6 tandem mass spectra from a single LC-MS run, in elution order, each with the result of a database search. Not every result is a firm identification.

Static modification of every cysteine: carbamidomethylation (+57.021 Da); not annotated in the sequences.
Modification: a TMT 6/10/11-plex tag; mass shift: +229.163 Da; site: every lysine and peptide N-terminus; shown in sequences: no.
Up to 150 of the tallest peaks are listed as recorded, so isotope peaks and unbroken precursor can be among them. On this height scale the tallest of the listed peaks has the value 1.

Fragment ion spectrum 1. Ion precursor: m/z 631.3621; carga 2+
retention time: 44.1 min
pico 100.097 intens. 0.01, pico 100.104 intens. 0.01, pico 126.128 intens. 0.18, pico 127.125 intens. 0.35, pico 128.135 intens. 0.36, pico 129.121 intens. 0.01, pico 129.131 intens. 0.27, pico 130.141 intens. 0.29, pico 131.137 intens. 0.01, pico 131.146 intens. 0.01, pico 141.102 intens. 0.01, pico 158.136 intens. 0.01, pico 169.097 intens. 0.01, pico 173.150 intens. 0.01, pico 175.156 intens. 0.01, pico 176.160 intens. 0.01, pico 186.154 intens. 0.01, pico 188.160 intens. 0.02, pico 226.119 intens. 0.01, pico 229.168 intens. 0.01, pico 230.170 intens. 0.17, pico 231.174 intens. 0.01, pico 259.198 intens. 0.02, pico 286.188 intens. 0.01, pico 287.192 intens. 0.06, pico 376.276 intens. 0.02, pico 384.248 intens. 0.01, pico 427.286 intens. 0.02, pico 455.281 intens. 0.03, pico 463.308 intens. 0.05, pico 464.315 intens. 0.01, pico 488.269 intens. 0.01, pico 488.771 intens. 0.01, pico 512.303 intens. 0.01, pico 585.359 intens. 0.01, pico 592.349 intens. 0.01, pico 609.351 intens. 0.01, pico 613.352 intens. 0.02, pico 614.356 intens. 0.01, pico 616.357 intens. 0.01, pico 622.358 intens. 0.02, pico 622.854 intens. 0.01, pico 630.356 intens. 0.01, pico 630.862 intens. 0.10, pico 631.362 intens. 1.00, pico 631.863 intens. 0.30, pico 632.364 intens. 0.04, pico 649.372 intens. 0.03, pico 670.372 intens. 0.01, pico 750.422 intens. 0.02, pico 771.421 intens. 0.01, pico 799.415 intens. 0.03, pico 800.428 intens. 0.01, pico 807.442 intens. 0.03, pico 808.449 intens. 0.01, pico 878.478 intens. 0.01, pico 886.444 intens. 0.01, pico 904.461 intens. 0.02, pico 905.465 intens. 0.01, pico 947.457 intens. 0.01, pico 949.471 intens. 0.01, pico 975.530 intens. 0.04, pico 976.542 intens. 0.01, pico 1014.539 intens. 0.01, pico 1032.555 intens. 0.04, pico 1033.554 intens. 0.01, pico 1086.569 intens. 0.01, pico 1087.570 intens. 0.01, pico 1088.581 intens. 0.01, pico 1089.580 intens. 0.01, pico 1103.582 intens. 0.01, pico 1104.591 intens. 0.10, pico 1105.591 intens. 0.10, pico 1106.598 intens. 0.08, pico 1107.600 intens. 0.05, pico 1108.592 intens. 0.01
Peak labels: 376.28 y1+ +K | 463.31 y2+ +S | 592.35 y3+ +E | 649.37 y4+ +G | 750.42 y5+ +T | 807.44 y6+ +G | 878.48 y7+ +A | 975.53 y8+ +P | 488.27 y8++ | 287.19 b1+ +G | 384.25 b2+ +P | 455.28 b3+ +A | 512.30 b4+ +G | 613.35 b5+ +T | 670.37 b6+ +G | 799.42 b7+ +E | 886.44 b8+ +S | 259.20 a1+ | 427.29 a3+ | 585.36 a5+ | 771.42 a7+ | 622.36 precursor-H2O++ | 631.36 precursor++ | 141.10 int(PA-CO) | 169.10 int(PA) | 226.12 int(PAG) | 230.17 tag ion | 126.13 tag reporter | 127.13 tag reporter | 128.14 tag reporter | 129.13 tag reporter | 130.14 tag reporter | 131.14 tag reporter | 131.15 tag reporter | 231.17 tag ion M+1 | 464.32 y2+ M+1 | 488.77 y8++ M+1 | 614.36 b5+ M+1 | 622.85 precursor-H2O++ M+1 | 631.86 precursor++ M+1 | 632.36 precursor++ M+2 | 808.45 y6+ M+1 | 976.54 y8+ M+1
Rank 1: GPAGTGESK (confidence 0.99)
Share of listed intensity explained: 84% | Backbone bonds with an ion: 8 of 8 | Neutral mass: 1260.710 Da

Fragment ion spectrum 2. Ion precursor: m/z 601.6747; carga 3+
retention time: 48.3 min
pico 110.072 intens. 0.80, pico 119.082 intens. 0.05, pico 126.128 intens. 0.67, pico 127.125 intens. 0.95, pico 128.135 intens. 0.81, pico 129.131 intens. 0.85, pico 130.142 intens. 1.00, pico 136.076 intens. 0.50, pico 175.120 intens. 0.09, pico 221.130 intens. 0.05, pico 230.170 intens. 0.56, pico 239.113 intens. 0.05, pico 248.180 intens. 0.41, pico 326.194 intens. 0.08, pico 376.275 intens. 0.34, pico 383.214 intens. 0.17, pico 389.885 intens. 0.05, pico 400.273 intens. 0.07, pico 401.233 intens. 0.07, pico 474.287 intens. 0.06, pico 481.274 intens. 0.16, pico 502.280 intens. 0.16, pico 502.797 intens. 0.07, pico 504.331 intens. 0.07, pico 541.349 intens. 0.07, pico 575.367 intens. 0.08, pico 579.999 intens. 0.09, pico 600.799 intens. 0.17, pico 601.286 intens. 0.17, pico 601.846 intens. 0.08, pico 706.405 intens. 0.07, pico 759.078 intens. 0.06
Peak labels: 376.28 y1+ +K | 504.33 y2+ +Q | 575.37 y3+ +A | 706.41 y4+ +M | 400.27 b2+ +VA | 326.19 b4++ +HN | 383.21 b5++ +N | 580.00 precursor-CH4SO+++ | 110.07 imm. H | 230.17 tag ion | 126.13 tag reporter | 127.13 tag reporter | 128.14 tag reporter | 129.13 tag reporter | 130.14 tag reporter
Rank 1: VAHNNLM(+15.99)AMAQK picked at isotope +1 (confidence 0.80) or VAHNNLMAM(+15.99)AQK picked at isotope +1 (confidence 0.10)
Same sequence; the site is what is uncertain.
Neutral mass: 1802.002 Da (M+1 peak)

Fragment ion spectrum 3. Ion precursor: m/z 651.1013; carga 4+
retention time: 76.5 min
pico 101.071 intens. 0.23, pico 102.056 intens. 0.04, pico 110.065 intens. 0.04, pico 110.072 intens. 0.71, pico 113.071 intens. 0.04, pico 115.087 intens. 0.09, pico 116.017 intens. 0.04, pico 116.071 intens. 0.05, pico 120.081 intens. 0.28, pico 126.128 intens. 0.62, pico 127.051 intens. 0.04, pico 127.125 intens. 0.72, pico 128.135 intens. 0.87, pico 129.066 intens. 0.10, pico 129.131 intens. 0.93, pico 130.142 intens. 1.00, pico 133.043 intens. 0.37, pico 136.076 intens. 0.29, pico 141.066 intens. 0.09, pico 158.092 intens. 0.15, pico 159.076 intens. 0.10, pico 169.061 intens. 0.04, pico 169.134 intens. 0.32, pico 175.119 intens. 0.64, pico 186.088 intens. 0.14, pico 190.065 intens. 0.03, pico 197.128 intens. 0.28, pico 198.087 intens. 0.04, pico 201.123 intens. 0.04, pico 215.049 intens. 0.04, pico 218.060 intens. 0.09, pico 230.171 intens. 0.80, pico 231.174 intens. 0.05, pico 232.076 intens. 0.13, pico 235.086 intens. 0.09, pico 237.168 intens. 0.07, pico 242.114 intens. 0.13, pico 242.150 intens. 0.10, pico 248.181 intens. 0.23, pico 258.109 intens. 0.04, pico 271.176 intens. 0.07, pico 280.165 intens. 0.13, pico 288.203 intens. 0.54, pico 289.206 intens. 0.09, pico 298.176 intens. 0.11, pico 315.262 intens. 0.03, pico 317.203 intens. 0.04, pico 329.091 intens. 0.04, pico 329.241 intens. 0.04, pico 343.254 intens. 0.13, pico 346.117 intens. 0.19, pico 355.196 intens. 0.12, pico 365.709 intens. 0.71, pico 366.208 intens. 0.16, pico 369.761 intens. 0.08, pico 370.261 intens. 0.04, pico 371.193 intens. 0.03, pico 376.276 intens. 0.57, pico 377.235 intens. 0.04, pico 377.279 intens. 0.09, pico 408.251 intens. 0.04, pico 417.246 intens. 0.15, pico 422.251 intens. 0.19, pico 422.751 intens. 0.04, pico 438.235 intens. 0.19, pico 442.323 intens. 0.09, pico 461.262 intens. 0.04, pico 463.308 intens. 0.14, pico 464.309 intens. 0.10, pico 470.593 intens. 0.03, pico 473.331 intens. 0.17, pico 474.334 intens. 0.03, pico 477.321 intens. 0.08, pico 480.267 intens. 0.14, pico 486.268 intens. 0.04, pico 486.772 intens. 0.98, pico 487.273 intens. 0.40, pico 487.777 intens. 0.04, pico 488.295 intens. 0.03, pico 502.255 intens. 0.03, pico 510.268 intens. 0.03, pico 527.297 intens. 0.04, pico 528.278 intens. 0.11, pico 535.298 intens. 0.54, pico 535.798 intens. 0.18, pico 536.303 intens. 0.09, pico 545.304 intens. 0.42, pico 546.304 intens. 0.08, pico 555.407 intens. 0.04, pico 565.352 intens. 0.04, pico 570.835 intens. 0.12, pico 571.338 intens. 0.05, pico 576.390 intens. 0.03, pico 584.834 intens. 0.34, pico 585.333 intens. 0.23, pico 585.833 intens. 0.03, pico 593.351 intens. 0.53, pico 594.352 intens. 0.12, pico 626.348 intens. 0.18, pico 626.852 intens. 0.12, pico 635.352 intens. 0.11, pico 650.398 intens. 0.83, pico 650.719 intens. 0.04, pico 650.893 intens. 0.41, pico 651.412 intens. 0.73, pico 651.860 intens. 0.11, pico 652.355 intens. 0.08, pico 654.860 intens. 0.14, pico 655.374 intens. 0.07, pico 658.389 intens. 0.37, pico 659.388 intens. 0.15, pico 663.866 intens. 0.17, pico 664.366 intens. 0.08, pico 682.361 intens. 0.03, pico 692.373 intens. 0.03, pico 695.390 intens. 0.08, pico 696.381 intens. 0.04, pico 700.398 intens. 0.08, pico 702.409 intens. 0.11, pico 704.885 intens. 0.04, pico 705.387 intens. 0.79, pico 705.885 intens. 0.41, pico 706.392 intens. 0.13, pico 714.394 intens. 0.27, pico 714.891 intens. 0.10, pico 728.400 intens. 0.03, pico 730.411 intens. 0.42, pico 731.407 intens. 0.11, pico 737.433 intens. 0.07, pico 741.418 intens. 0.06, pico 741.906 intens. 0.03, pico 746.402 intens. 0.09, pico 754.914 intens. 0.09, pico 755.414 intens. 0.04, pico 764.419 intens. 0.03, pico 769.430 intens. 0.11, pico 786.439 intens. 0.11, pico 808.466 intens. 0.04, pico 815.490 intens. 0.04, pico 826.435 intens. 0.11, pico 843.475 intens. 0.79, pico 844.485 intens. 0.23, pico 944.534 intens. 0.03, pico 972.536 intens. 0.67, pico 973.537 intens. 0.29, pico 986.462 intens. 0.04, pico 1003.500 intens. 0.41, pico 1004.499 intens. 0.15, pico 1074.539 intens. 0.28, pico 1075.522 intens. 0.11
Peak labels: 175.12 y1+ +R | 288.20 y2+ +I | 417.25 y3+ +E | 545.30 y4+ +Q | 658.39 y5+ +I | 843.48 y7+ +GQ | 1003.50 y8+ +C | 502.26 y8++ | 1074.54 y9+ +A | 317.20 b1+ +S | 480.27 b2+ +Y | 593.35 b3+ +L | 730.41 b4+ +H | 365.71 b4++ | 422.25 b5++ +L | 972.54 b6+ +E | 486.77 b6++ | 535.30 b7++ +P | 584.83 b8++ +V | 635.35 b9++ +T | 663.87 b10++ +G | 714.39 b11++ +T | 158.09 y1-NH3+ | 271.18 y2-NH3+ | 527.30 y4-H2O+ | 528.28 y4-NH3+ | 626.35 b9-H2O++ | 654.86 b10-H2O++ | 705.39 b11-H2O++ | 754.91 b12-H2O++ | 565.35 a3+ | 141.07 int(TG-H2O) | 159.08 int(TG) | 169.13 int(PV-CO) | 186.09 int(GQ) | 190.07 int(CG-CO) | 197.13 int(PV) | 201.12 int(VT) | 218.06 int(CG) | 232.08 int(AC) | 242.15 int(QI) | 258.11 int(QE) | 280.17 int(PVT-H2O) | 298.18 int(PVT) | 346.12 int(CGQ) | 355.20 int(PVTG) | 371.19 int(IQE) | 101.07 imm. Q | 102.06 imm. E | 110.07 imm. H | 133.04 imm. C(cam) | 136.08 imm. Y | 230.17 tag ion | 126.13 tag reporter | 127.13 tag reporter | 128.14 tag reporter | 129.13 tag reporter | 130.14 tag reporter | 231.17 tag ion M+1 | 289.21 y2+ M+1 | 366.21 b4++ M+1 | 422.75 b5++ M+1 | 487.27 b6++ M+1 | 487.78 b6++ M+2 | 535.80 b7++ M+1 | 536.30 b7++ M+2 | 546.30 y4+ M+1 | 585.33 b8++ M+1 | 585.83 b8++ M+2 | 594.35 b3+ M+1 | 626.85 b9-H2O++ M+1 | 659.39 y5+ M+1 | 664.37 b10++ M+1 | 705.89 b11-H2O++ M+1 | 706.39 b11-H2O++ M+2 | 714.89 b11++ M+1 | 755.41 b12-H2O++ M+1 | 844.49 y7+ M+1 | 973.54 b6+ M+1 | 1004.50 y8+ M+1
Rank 1: SYLHLEPVTGTVACGQIQEIR picked at isotope +1 (confidence 0.99)
Share of listed intensity explained: 75% | Backbone bonds with an ion: 19 of 20 | Neutral mass: 2600.376 Da (M+1 peak)

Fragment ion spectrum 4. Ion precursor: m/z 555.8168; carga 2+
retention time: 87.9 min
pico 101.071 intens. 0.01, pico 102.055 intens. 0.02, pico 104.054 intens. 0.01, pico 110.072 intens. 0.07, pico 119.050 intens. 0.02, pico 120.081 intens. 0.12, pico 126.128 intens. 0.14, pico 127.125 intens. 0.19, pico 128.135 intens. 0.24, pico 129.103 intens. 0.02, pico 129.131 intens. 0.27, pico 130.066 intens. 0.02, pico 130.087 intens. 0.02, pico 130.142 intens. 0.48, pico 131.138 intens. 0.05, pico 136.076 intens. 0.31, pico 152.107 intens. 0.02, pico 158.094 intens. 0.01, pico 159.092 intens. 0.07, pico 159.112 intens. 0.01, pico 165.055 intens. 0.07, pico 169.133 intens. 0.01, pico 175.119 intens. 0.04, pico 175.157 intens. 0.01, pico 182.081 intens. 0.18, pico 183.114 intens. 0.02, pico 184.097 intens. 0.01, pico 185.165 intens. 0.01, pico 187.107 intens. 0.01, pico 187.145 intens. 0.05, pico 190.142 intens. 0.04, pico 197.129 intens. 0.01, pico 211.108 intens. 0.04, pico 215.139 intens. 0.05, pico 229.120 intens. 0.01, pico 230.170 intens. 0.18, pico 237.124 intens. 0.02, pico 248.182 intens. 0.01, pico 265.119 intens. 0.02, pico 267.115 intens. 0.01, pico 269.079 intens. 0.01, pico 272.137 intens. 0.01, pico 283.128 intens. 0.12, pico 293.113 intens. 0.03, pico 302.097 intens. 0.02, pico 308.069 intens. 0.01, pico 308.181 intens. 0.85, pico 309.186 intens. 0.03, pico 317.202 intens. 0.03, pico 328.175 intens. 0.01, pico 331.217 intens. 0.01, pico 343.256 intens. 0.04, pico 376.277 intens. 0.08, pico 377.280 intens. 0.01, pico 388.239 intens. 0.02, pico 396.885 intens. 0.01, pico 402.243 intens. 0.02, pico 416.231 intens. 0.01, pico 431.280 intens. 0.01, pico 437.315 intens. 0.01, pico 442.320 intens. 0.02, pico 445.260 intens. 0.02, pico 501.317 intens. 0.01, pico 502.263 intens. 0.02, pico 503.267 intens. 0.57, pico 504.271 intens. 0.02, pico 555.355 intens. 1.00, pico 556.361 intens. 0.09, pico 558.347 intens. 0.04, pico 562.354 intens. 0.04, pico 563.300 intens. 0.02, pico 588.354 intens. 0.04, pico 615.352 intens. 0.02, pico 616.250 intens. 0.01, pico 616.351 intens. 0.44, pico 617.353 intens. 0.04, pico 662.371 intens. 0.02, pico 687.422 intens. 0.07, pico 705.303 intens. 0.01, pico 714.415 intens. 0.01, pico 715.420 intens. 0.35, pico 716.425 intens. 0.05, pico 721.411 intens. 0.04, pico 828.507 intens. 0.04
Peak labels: 182.08 y1+ +Y | 283.13 y2+ +T | 317.20 b1+ +S | 388.24 b2+ +A | 503.27 b3+ +D | 616.35 b4+ +L | 715.42 b5+ +V | 828.51 b6+ +L | 265.12 y2-H2O+ | 588.35 a4+ | 687.42 a5+ | 187.15 int(LT-CO) | 197.13 int(LT-H2O) | 215.14 int(LT) | 229.12 int(DL) | 136.08 imm. Y | 230.17 tag ion | 126.13 tag reporter | 127.13 tag reporter | 128.14 tag reporter | 129.13 tag reporter | 130.14 tag reporter | 131.14 tag reporter | 504.27 b3+ M+1 | 617.35 b4+ M+1 | 716.43 b5+ M+1
Rank 1: SADLVLTY (confidence 0.99)
Share of listed intensity explained: 55% | Backbone bonds with an ion: 7 of 7 | Neutral mass: 1109.619 Da

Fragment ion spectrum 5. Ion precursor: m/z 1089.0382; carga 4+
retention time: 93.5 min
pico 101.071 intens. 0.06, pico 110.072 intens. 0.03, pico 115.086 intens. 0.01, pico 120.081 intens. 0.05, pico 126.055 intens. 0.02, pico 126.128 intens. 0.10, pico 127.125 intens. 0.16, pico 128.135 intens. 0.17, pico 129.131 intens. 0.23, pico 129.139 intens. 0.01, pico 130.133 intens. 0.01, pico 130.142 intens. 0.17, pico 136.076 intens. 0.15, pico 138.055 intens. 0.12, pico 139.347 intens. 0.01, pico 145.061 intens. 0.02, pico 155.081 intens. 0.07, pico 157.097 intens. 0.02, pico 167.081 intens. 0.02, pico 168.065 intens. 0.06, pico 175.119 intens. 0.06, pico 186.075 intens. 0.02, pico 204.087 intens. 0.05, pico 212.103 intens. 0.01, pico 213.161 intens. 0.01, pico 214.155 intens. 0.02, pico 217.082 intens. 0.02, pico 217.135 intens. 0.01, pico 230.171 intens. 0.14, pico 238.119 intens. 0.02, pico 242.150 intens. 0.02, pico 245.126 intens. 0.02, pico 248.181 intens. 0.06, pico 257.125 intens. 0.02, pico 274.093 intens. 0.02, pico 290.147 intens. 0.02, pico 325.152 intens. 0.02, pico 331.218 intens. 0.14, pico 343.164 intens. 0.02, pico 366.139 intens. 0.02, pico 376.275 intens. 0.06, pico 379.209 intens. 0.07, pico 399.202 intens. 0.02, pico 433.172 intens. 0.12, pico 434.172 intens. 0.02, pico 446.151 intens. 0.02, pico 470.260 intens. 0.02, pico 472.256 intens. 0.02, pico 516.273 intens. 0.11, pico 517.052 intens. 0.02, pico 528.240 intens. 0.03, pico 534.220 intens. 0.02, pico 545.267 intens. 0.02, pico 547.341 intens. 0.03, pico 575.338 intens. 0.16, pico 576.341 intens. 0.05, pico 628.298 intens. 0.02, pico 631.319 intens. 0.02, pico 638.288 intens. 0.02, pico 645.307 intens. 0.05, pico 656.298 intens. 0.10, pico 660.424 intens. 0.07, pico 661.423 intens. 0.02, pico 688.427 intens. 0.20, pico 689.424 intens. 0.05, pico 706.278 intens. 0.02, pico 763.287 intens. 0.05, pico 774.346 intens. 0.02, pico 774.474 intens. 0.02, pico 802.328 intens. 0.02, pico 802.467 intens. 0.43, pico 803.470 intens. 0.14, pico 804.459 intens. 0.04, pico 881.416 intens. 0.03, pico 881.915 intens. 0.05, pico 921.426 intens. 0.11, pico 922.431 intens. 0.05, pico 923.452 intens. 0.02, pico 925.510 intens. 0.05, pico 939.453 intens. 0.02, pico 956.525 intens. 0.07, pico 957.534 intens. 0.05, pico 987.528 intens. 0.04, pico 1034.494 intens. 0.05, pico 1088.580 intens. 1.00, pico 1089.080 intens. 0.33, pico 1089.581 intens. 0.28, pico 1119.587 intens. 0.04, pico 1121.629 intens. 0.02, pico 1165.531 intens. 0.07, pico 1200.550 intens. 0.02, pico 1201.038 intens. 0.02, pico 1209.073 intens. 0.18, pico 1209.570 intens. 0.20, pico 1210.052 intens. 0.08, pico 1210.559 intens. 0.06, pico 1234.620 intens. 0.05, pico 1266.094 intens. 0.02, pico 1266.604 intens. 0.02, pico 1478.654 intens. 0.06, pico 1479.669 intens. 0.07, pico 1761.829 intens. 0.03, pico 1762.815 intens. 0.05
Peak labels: 175.12 y1+ +R | 379.21 y3+ +GF | 516.27 y4+ +H | 645.31 y5+ +E | 774.35 y6+ +E | 921.43 y7+ +F | 1034.49 y8+ +I | 1165.53 y9+ +M | 1478.65 y12+ +GQQ | 1761.83 y15+ +PSV | 881.42 y15++ | 331.22 b1+ +T | 575.34 b3+ +PF | 688.43 b4+ +I | 802.47 b5+ +N | 956.53 b7+ +PG | 1119.59 b8+ +Y | 1234.62 b9+ +D | 638.29 y10-H2O++ | 547.34 a3+ | 660.42 a4+ | 145.06 int(SG) | 155.08 int(PG) | 157.10 int(VG) | 212.10 int(NP) | 214.16 int(IQ-CO) | 217.08 int(DT) | 242.15 int(IQ) | 245.13 int(PF) | 257.13 int(QQ) | 433.17 int(PGYD) | 472.26 int(PFIN) | 534.22 int(PGYDT) | 101.07 imm. Q | 110.07 imm. H | 120.08 imm. F | 136.08 imm. Y | 230.17 tag ion | 126.13 tag reporter | 127.13 tag reporter | 128.14 tag reporter | 129.13 tag reporter | 129.14 tag reporter | 130.13 tag reporter | 130.14 tag reporter | 434.17 int(PGYD) M+1 | 576.34 b3+ M+1 | 661.42 a4+ M+1 | 803.47 b5+ M+1 | 881.92 y15++ M+1 | 922.43 y7+ M+1 | 957.53 b7+ M+1 | 1479.67 y12+ M+1
Rank 1: TPFINPGYDTGNGIQLP(+15.99)GTSGQQPSVGQQMIFEEHGFR picked at isotope +3 (confidence 0.80) or TPFINP(+15.99)GYDTGNGIQLPGTSGQQPSVGQQMIFEEHGFR picked at isotope +3 (confidence 0.10)
Same sequence; the site is what is uncertain.
Neutral mass: 4352.124 Da (M+3 peak)

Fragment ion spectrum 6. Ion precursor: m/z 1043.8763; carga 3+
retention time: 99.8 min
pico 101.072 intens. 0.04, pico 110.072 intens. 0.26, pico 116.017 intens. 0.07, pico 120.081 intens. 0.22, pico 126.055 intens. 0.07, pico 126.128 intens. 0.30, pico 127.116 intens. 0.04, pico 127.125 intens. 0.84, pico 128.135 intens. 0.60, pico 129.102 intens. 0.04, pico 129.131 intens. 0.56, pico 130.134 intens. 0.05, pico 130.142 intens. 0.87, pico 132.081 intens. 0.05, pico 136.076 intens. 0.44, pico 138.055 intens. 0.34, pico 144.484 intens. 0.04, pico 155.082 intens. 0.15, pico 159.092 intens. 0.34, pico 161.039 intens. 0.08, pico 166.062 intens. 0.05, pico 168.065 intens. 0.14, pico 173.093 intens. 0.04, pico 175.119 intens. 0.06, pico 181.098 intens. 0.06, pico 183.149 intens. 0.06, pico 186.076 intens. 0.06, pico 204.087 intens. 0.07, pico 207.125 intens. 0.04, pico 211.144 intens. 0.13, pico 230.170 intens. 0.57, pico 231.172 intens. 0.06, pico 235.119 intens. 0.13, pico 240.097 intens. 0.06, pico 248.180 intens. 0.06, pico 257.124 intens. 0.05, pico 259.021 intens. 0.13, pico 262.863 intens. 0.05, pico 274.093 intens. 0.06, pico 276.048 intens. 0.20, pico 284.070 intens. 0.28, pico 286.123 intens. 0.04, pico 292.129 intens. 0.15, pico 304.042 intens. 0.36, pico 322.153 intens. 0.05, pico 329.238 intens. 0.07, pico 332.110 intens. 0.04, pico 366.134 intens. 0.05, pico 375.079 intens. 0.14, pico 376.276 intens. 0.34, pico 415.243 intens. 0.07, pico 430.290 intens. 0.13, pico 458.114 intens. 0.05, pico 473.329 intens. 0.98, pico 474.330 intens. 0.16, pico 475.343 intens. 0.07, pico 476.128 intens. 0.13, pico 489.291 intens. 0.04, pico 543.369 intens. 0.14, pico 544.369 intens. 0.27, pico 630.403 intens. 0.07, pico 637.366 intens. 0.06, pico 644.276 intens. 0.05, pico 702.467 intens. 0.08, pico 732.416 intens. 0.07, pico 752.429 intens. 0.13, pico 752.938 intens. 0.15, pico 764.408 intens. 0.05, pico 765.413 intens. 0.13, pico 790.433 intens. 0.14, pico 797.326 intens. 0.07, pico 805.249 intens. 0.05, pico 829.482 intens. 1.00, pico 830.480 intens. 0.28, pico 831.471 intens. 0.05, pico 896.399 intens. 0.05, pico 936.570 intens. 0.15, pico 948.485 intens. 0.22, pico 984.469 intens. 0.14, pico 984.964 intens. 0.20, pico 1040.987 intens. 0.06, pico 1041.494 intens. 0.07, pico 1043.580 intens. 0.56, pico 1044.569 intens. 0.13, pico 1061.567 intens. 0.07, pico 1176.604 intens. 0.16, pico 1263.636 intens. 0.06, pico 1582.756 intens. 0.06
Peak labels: 376.28 y1+ +K | 473.33 y2+ +P | 544.37 y3+ +A | 732.42 y5+ +GM | 829.48 y6+ +P | 415.24 y6++ | 329.24 b1+ +V | 430.29 b2+ +T | 543.37 b3+ +I | 630.40 b4+ +S | 790.43 b5+ +C | 948.49 b7+ +TG | 1061.57 b8+ +I | 1176.60 b9+ +D | 1263.64 b10+ +S | 155.08 int(PG) | 183.15 int(IP-CO) | 211.14 int(IP) | 257.12 int(QQ) | 286.12 int(PGM) | 292.13 int(YQ) | 101.07 imm. Q | 136.08 imm. Y | 159.09 imm. W | 230.17 tag ion | 126.13 tag reporter | 127.13 tag reporter | 128.14 tag reporter | 129.13 tag reporter | 130.13 tag reporter | 130.14 tag reporter | 231.17 tag ion M+1 | 474.33 y2+ M+1 | 830.48 y6+ M+1
Rank 1: VTISCTGIDSYVGWYQQIPGMAPK (confidence 0.99)
Share of listed intensity explained: 62% | Backbone bonds with an ion: 14 of 23 | Neutral mass: 3128.607 Da

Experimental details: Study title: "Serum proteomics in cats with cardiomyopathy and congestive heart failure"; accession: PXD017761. The material is from Felis catus. Experimental condition: material: serum. Enzymatic digestion was performed using trypsin. Spectra were acquired on Q Exactive.